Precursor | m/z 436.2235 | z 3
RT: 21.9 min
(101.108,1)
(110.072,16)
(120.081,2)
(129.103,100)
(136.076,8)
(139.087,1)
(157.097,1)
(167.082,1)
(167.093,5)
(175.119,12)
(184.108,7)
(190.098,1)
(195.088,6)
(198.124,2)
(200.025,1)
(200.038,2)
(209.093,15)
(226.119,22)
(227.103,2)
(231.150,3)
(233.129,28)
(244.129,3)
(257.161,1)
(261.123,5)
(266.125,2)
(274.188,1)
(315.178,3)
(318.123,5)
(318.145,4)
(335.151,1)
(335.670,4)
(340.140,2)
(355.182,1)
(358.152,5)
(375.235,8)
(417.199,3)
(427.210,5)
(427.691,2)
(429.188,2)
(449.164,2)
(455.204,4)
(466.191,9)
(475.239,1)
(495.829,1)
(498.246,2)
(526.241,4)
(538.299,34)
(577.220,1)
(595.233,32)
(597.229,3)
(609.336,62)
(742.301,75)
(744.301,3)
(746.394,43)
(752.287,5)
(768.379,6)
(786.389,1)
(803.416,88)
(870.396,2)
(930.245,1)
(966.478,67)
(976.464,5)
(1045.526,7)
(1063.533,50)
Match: DKPYGHAYTVR
Probability: 99%
Modified residues: none | Theoretical neutral mass: 1305.6466 Da | Precursor error: +1.6 ppm | Bonds covered: 9 of 10 | Residues the ladder does not order: D1-K2
Matched peaks:
803.42: y7
966.48: y8
609.34: y5
1063.53: y9
746.39: y6
538.30: y4
233.13: int. PY-CO
226.12: b2-H2O
110.07: Imm-H
175.12: y1
136.08: Imm-Y
375.24: y3
1045.53: y9-H2O
195.09: int. GH
167.09: int. GH-CO
261.12: int. PY
358.15: int. YGH
318.15: int. PYG
526.24: int. PYGHA
455.20: int. PYGH
244.13: b2
227.10: b2-NH3
429.19: int. YGHA
266.13: int. GHA
101.11: Imm-K
274.19: y2
786.39: y7-NH3
257.16: y2-NH3
355.18: y9+++

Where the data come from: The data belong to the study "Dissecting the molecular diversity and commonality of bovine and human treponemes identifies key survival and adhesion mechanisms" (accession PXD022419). Conditions of this sample: organism: Treponema phagedenis; material: cell pellet. The peptides result from digestion with trypsin. For these measurements the instrument was Q Exactive.